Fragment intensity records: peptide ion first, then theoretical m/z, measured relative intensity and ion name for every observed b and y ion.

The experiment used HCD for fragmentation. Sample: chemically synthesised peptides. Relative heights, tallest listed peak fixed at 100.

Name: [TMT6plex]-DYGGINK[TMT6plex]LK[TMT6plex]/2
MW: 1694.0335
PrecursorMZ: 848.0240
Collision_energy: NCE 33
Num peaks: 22
345.197 38 b1
376.276 36 y1
480.834 5 y4²⁺
489.360 12 y2
508.260 10 b2
537.376 3 y5²⁺
565.282 8 b3
565.887 5 y6²⁺
594.397 7 y7²⁺
603.848 15 b7²⁺
622.303 9 b4
660.390 20 b8²⁺
675.929 100 y8²⁺
735.387 10 b5
846.618 8 y3
849.430 7 b6
960.661 12 y4
1130.766 5 y6
1187.788 11 y7
1206.688 10 b7
1319.772 8 b8
1350.851 13 y8

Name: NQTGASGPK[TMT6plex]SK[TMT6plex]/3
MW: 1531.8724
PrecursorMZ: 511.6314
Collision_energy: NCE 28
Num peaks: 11
243.109 24 b2
344.156 6 b3
376.276 2 y1
401.178 1 b4
459.313 16 y4²⁺
472.215 2 b5
487.824 22 y5²⁺
531.340 31 y6²⁺
566.858 11 y7²⁺
595.369 63 y8²⁺
645.893 100 y9²⁺

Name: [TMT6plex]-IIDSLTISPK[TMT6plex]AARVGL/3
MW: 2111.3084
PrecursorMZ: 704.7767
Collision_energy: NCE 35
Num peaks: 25
343.254 100 b1
444.293 5 y4
456.338 43 b2
515.330 10 y5
520.843 52 y8²⁺
564.359 43 y9²⁺
571.365 76 b3
586.367 10 y6
620.901 14 y10²⁺
658.397 38 b4
671.424 19 y11²⁺
727.966 10 y12²⁺
763.982 5 b10²⁺
771.481 100 b5
799.500 5 b11²⁺
828.996 29 y14²⁺
835.019 5 b12²⁺
872.529 33 b6
885.538 48 y15²⁺
985.613 10 b7
1040.678 29 y8
1072.645 5 b8
1127.710 29 y9
1240.794 10 y10
1341.842 10 y11

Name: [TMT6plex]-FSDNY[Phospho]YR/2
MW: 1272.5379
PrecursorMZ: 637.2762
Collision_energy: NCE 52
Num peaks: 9
175.119 100 y1
338.182 18 y2
377.239 35 b1
464.271 18 b2
579.298 81 b3
581.212 3 y3
693.341 23 b4
695.255 15 y4
897.314 1 y6

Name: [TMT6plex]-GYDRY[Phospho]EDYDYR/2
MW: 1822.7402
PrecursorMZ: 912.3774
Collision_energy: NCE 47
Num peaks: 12
175.119 44 y1
287.192 13 b1
338.182 100 y2
450.255 7 b2
453.209 2 y3
547.231 4 b6²⁺
565.282 20 b3
604.745 1 b7²⁺
616.273 6 y4
721.383 2 b4
825.322 2 b10²⁺
1208.482 2 b7